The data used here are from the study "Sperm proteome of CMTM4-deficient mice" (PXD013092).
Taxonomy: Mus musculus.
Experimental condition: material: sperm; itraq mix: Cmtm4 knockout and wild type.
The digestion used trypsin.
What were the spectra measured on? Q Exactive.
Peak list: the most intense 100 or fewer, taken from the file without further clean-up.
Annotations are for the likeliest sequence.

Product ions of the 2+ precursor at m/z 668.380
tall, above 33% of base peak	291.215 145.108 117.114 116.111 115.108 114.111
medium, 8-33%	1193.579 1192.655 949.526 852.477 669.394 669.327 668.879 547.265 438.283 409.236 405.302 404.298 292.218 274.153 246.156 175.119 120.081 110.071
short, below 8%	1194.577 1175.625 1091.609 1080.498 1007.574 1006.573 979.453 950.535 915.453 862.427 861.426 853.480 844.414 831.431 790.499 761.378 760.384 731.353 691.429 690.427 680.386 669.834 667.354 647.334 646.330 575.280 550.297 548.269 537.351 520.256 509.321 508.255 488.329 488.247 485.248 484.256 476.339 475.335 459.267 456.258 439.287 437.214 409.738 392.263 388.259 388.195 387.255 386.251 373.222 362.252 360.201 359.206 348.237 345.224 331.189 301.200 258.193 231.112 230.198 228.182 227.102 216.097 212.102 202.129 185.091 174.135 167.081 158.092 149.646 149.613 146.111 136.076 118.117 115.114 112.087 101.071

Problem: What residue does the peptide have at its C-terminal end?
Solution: It is lysine (K).

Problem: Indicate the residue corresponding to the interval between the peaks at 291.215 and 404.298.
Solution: Observed difference: 113.083. Matching residue: leucine or isoleucine (L/I). Residue mass: 113.084.

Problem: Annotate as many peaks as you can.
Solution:
291.215	y_1 +K[iTRAQ4plex]
404.298	y_2 +I
475.335	y_3 +A
690.427	y_5 +NT
331.189	b_1 +[iTRAQ4plex]-W
547.265	b_3 +SE
646.330	b_4 +V
760.384	b_5 +N
861.426	b_6 +T
386.251	y_6-H2O²⁺
145.108	intact tag
114.111	reporter
115.108	reporter
115.114	reporter
116.111	reporter
117.114	reporter
118.117	reporter 13C
146.111	intact tag 13C
292.218	y_1 13C
476.339	y_3 13C
548.269	b_3 13C

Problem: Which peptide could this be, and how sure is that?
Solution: [iTRAQ4plex]-WSEVNTAIK[iTRAQ4plex]
Conf.: 0.99

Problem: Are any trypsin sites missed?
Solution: No missed sites.

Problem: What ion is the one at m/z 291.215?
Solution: m/z: 291.215 | Ion: y_1 | Description: the last residue (K), charge 1+

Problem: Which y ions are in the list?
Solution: y1, y2, y3 and y5.

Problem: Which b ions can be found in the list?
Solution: b1, b3, b4, b5 and b6.